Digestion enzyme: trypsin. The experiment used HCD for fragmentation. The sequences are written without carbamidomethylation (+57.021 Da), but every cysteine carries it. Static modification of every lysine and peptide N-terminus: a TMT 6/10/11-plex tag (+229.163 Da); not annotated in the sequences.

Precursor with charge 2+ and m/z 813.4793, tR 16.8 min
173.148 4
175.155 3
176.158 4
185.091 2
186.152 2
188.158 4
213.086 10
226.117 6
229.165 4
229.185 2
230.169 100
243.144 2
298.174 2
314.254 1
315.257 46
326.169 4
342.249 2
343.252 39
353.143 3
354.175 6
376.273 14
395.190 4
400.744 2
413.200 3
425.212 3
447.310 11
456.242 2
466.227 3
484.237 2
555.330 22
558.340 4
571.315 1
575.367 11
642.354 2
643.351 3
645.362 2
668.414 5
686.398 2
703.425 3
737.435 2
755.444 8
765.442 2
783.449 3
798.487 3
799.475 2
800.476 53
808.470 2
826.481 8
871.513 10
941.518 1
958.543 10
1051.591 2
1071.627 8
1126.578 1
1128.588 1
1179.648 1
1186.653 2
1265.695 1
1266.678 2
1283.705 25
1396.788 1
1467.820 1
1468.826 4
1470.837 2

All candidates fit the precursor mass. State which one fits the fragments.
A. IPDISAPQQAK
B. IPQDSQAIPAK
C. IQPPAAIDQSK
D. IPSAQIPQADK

The peptide is IPDISAPQQAK (A). Counting the matched b and y ions gives 19 for A, 7 for B, 4 for C and 5 for D.

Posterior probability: 99%
Fragment assignments: tag ion at 230.169, y5 at 800.476, a1 at 315.257, b1 at 343.252, y10 at 1283.705, b3 at 555.330, y1 at 376.273, y3 at 575.367, y2 at 447.310, PD internal at 213.086, y6 at 871.513, y7 at 958.543, b5 at 755.444, b6 at 826.481, y8 at 1071.627, PQ internal at 226.117, PQQ internal at 354.175, b4 at 668.414, PDI internal at 326.169, y3-NH3 at 558.340, y5-NH3 at 783.449, APQQ internal at 425.212, a6 at 798.487, y4 at 703.425, PDIS internal at 413.200, PDISA internal at 484.237, y10-NH3 at 1266.678, y9 at 1186.653, y5²⁺ at 400.744, b5-H2O at 737.435, y10²⁺ at 642.354, y4-NH3 at 686.398, b6-H2O at 808.470, PD-CO internal at 185.091, b8 at 1051.591, b9 at 1179.648, y10-H2O at 1265.695, y7-NH3 at 941.518